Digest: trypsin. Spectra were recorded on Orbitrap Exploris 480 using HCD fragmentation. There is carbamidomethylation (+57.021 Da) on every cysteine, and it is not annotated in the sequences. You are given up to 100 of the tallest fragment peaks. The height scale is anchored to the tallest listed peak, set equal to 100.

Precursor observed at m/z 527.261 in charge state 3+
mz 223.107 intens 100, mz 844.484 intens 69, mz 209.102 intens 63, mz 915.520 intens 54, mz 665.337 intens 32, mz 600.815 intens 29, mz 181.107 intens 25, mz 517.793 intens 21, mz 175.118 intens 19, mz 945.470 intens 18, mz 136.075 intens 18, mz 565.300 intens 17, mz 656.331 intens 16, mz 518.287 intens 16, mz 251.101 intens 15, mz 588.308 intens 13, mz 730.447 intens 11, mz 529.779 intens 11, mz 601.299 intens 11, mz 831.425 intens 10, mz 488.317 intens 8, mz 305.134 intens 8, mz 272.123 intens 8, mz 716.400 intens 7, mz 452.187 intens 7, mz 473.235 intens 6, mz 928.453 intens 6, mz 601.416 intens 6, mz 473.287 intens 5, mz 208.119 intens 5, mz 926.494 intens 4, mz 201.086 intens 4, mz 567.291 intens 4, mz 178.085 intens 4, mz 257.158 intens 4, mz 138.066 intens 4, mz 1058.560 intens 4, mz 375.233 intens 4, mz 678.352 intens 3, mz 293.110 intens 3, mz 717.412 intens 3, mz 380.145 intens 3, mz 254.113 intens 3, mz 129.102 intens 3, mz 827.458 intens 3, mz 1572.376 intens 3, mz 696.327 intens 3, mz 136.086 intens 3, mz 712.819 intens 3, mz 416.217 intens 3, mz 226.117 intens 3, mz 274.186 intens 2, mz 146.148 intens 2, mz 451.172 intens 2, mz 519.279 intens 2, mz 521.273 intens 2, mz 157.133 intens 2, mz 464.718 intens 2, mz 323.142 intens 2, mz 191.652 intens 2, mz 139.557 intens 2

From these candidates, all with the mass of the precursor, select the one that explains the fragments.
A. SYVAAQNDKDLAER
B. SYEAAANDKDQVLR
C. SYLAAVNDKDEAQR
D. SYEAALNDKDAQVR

Option D: SYEAALNDKDAQVR.

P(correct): 0.99
Peak labels:
y1 +R 175.118
y2 +V 274.186
y4 +AQ 473.287
y5 +D 588.308
y6 +K 716.400
y7 +D 831.425
y7++ 416.217
y8 +N 945.470
y8++ 473.235
y9 +L 1058.560
y9++ 529.779
y10++ +A 565.300
y11++ +A 600.815
y12++ +E 665.337
b2 +SY 251.101
b3 +E 380.145
b4 +A 451.172
y2-NH3 257.158
y8-NH3 928.453
y8-NH3++ 464.718
y9-NH3++ 521.273
y12-H2O++ 656.331
a2 223.107
EA internal 201.086
EAA-H2O internal 254.113
EAA internal 272.123
YE internal 293.110
imm(Y) 136.075